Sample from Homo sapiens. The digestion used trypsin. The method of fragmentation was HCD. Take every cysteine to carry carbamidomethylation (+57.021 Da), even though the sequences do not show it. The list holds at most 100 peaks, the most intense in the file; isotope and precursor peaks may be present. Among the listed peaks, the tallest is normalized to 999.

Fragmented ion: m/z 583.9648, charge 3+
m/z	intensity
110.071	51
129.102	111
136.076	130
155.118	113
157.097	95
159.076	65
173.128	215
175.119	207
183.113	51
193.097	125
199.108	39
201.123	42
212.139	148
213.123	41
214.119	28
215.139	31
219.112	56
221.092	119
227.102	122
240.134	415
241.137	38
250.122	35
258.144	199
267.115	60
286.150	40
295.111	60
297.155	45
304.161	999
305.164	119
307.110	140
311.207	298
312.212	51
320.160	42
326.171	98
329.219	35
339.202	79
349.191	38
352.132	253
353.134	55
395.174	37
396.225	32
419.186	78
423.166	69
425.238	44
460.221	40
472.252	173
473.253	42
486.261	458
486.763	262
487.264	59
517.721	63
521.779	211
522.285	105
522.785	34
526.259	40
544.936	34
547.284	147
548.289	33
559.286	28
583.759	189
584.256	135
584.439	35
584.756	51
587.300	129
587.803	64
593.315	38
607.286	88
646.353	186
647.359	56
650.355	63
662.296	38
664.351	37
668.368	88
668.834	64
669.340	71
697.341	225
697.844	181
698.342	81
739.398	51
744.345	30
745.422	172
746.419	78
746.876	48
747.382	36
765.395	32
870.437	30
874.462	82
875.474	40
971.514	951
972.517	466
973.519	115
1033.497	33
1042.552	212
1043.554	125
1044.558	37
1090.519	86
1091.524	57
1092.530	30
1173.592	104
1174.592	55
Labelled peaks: y1 +R 175.119 | y2 +E 304.161 | y3 +N(deam) 419.186 | y4 +K 547.284 | y5 +V 646.353 | y6 +V 745.422 | y7 +E 874.462 | y8 +P 971.514 | y8^2 486.261 | y9 +A 1042.552 | y9^2 521.779 | y10 +M 1173.592 | y10^2 587.300 | y11^2 +Y 668.834 | y12^2 +G 697.341 | y13^2 +V 746.876 | b2 +VG 157.097 | b3 +T 258.144 | y2-H2O 286.150 | b3-H2O 240.134 | b4-H2O 339.202 | b5-H2O 396.225 | b6-H2O 559.286 | a2 129.102 | internal GT 159.076 | internal TV-CO 173.128 | internal TV-H2O 183.113 | internal GY-CO 193.097 | internal PE-CO 199.108 | internal TV 201.123 | internal GY 221.092 | internal PE 227.102 | internal YM-CO 267.115 | internal YM 295.111 | internal VGY 320.160 | internal PEV 326.171 | internal GYM 352.132 | internal GYMA 423.166 | internal PEVV 425.238 | Imm-Y 136.076 | b3-H2O iso1 241.137 | y2 iso1 305.164 | internal GYM iso1 353.134 | y8^2 iso1 486.763 | y8^2 iso2 487.264 | y9^2 iso1 522.285 | y9^2 iso2 522.785 | y4 iso1 548.289 | y10^2 iso1 587.803 | y5 iso1 647.359 | y11^2 iso1 669.340 | y12^2 iso1 697.844 | y12^2 iso2 698.342 | y6 iso1 746.419 | y13^2 iso1 747.382 | y8 iso1 972.517 | y8 iso2 973.519 | y9 iso1 1043.554 | y9 iso2 1044.558 | y10 iso1 1174.592
Candidate: VGTVGYMAPEVVKN(deam)ER
Estimated probability: 99%
Modifications: deamidation on N14
Chemical formula: C76H124N20O25S
Monoisotopic mass: 1748.8767 Da
Matched intensity: 77%
Source protein: G protein-coupled receptor kinase 6 (GRK6, P43250)
Protein's organism: Homo sapiens
Measured neutral mass: 1748.873 Da
Order taken from the database: V1-G2